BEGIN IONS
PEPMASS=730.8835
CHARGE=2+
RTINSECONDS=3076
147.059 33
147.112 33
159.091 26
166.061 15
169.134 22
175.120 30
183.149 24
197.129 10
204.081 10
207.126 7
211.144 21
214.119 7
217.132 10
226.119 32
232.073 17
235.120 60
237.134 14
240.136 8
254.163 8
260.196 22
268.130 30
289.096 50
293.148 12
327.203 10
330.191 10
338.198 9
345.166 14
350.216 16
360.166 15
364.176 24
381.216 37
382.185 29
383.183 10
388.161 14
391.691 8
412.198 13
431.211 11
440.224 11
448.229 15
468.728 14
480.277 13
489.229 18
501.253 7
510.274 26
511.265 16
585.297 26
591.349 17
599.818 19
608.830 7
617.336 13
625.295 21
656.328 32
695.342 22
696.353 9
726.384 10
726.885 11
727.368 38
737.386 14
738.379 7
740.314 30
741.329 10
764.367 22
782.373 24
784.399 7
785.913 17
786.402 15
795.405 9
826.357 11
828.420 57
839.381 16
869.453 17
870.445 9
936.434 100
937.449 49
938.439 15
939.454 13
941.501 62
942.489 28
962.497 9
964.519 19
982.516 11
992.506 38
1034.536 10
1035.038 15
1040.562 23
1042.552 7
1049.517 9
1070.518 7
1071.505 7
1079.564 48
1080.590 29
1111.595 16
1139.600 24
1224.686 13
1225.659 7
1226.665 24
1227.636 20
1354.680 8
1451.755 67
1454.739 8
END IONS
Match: FPHPLYDMSLLK [fairly high]
Modified residues: none
Mass error: -0.6 ppm
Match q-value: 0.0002
From protein: Prostate-specific antigen (KLK3, P07288)
Precursor neutral mass: 1459.752 Da
Assignments:
1079.564: y9+
147.112: y1+
382.185: b3+
364.176: b3-H2O+
260.196: y2+
964.519: y8-H2O+
599.818: y10-H2O++
869.453: y7+
591.349: y5+
737.386: b6-H2O+
982.516: y8+
217.132: a2+
608.830: y10++

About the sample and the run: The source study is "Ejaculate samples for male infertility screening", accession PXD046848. Sample: Homo sapiens. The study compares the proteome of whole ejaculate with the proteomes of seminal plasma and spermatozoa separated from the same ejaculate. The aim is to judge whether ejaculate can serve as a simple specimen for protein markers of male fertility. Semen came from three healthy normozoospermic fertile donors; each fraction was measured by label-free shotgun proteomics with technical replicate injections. Recorded for this sample: material: whole ejaculate; clinical group: healthy normozoospermic fertile. The digesting enzyme was trypsin. For these measurements the instrument was Q Exactive HF.